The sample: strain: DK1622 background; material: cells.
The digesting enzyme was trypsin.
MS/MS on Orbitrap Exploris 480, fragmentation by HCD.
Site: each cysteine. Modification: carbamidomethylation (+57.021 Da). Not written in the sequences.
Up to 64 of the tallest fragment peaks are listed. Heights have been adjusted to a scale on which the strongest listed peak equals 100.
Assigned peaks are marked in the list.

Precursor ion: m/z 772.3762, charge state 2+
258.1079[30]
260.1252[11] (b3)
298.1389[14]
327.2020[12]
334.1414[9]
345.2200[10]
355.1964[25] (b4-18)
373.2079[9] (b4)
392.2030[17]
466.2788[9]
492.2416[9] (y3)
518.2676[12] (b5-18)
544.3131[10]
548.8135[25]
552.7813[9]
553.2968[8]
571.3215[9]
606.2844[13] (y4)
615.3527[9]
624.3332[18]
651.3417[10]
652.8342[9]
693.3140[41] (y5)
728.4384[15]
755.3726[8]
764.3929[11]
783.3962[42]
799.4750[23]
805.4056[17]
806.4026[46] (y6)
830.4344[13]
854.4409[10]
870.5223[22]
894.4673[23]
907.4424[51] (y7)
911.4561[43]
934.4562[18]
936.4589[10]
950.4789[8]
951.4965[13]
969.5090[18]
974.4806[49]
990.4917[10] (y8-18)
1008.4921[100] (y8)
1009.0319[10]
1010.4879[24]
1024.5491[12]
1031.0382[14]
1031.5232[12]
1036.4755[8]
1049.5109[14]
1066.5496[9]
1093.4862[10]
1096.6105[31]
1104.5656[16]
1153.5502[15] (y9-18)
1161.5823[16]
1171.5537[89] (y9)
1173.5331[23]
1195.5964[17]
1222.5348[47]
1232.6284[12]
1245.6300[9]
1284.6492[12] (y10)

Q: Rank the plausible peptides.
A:
1. GTTLYTTLSNWMR: very likely, 90%

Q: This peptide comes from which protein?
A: Threonine--tRNA ligase (thrS, Q1D6E3), residues 275 to 287.

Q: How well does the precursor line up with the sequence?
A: The calculated m/z is 772.3823, so the error is -7.9 ppm.

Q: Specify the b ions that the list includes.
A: b3 and b4.